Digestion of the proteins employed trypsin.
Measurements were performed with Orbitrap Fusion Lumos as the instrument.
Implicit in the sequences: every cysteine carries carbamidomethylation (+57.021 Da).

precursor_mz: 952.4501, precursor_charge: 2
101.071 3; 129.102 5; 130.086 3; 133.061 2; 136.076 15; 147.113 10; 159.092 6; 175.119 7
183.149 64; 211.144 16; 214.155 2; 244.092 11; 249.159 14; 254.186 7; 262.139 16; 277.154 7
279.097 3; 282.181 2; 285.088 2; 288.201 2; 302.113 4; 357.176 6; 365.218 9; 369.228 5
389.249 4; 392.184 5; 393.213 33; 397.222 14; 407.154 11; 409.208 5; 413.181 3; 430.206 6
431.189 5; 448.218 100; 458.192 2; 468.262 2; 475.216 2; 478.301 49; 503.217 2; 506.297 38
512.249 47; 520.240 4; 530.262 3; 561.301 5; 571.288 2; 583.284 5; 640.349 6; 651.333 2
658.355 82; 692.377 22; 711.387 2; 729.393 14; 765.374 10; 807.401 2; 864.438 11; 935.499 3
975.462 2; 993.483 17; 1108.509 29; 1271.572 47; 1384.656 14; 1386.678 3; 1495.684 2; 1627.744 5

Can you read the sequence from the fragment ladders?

Precursor m/z 952.4501, charge 2+, neutral mass 1902.886 Da.

y-ion series, C-terminus onward, starting at 19.018 (water plus a proton):
y1 175.119: +156.101 = R
y2 288.201: +113.082 = L/I
y3 389.249: +101.048 = T
y5 651.333: +262.084 = a gap that could be D + F, or M + M
y6 765.374: +114.041 = N
y7 864.438: +99.064 = V
y8 993.483: +129.045 = E
y9 1108.509: +115.026 = D
y10 1271.572: +163.063 = Y
y11 1384.656: +113.084 = L/I
y13 1627.744: +243.088 = a gap that could be D + Q, or E + N, or G + W
Beyond the last y ion, up to the whole peptide (MH+): 276.15 = a gap that could be L/I + Y

b series from the N-terminal end, starting value H+ (1.007):
b2 277.154: +276.147 = a gap that could be L/I + Y
b3 392.184: +115.030 = D
b4 520.240: +128.056 = Q

Sequence with mass gaps: [gap 276.147]DQLYDEVN[gap 262.084]TLR. Read L as L or I.

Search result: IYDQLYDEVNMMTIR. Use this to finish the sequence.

276.147 Da is IY, whose residues add up to 276.147.
262.084 Da is MM, whose residues add up to 262.081.
Whole peptide: calculated 1902.886 Da, measured 1902.886.

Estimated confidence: 99%
Explained peaks:
| m/z | ion |
|---|---|
| 1271.57 | y10 |
| 1108.51 | y9 |
| 993.48 | y8 |
| 136.08 | immonium Y |
| 249.16 | a2 |
| 1384.66 | y11 |
| 407.15 | internal-YDQ |
| 864.44 | y7 |
| 765.37 | y6 |
| 277.15 | b2 |
| 175.12 | y1 |
| 357.18 | internal-DQL |
| 1627.74 | y13 |
| 392.18 | b3 |
| 389.25 | y3 |
| 520.24 | b4 |
| 101.07 | immonium Q |
| 651.33 | y5 |
| 288.20 | y2 |
| 503.22 | b4-17 |
| 1495.68 | y12-17 |